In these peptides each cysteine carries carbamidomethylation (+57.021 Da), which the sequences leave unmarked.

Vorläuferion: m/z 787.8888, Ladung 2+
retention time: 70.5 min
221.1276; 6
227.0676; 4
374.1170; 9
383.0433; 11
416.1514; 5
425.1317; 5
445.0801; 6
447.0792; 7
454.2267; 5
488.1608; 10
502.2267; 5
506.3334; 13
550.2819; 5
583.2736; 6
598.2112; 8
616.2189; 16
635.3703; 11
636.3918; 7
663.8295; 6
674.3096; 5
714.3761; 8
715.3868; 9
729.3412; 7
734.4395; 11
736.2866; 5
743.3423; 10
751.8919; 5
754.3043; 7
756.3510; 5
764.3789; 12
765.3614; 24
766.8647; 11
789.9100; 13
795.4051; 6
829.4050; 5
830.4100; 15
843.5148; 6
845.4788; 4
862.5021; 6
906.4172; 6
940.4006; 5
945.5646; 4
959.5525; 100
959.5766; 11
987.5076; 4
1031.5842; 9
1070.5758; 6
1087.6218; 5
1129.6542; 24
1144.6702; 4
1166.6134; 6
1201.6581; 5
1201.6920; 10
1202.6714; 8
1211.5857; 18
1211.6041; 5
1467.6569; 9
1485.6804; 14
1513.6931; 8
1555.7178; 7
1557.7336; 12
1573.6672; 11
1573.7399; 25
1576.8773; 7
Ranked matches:
- [+42.0106]-SDENQPQVELFVK, probability 0.99
Mods: acetylation on the N-terminus | Formula: C69H107N17O25 | Monoisotopic mass: 1573.7624 Da | Mass error: +0.4 ppm | Explained intensity: 37% | Cleavages seen: 7 of 12 | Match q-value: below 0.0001 | Observed mass: 1573.763 Da | Residues the ladder does not order: S1-E3, L10-K13
Annotated peaks: 227.0676: b2-H2O, 374.1170: b3, 454.2267: internal PQVE, 488.1608: b4, 506.3334: y4, 598.2112: b5-H2O, 616.2189: b5, 635.3703: y5, 714.3761: internal PQVELF, 734.4395: y6, 845.4788: y7-NH3, 862.5021: y7, 940.4006: b8, 959.5525: y8, 1070.5758: y9-NH3, 1087.6218: y9, 1201.6581: y10, 1202.6714: y10 M+1

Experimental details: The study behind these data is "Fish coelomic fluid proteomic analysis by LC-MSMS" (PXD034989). Digest: trypsin. Instrument | timsTOF Pro.